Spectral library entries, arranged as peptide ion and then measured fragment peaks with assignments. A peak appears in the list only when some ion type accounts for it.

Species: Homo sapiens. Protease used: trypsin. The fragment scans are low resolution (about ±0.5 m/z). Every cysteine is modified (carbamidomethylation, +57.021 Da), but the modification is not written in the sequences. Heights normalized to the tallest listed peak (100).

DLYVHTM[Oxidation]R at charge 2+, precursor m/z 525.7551
175.09	2	y1
201.04	7	a2
229.02	8	b2
322.17	4	y2
330.17	4	y5 2+
392.17	24	b3
411.57	27	y6 2+
423.21	13	y3
438.82	12	b7 2+
468.35	29	y7 2+
516.55	100	prec-H2O 2+
560.24	35	y4
561.26	10	y4 M+1
628.39	7	b5
659.28	28	y5
660.33	8	y5 M+1
822.36	11	y6
823.37	4	y6 M+1
Confidence: 0.99

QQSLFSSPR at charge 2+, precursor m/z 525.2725
327.15	3	b3-NH3
359.26	5	y3
360.19	1	y3 M+1
440.28	6	b4-NH3
446.27	13	y4
447.21	3	y4 M+1
516.44	100	prec-H2O 2+
587.31	6	b5-NH3
588.32	2	b5-NH3 M+1
593.40	14	y5
594.40	3	y5 M+1
793.57	4	y7
794.57	1	y7 M+1
Confidence: 0.99

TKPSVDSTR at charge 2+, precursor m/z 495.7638
230.09	19	b2
363.10	6	y3
381.21	8	y7 2+
478.00	17	y4
486.91	35	prec-H2O 2+
577.30	3	y5
697.29	2	b7-H2O
761.37	100	y7
762.40	32	y7 M+1
799.35	1	b8-NH3
Confidence: 0.98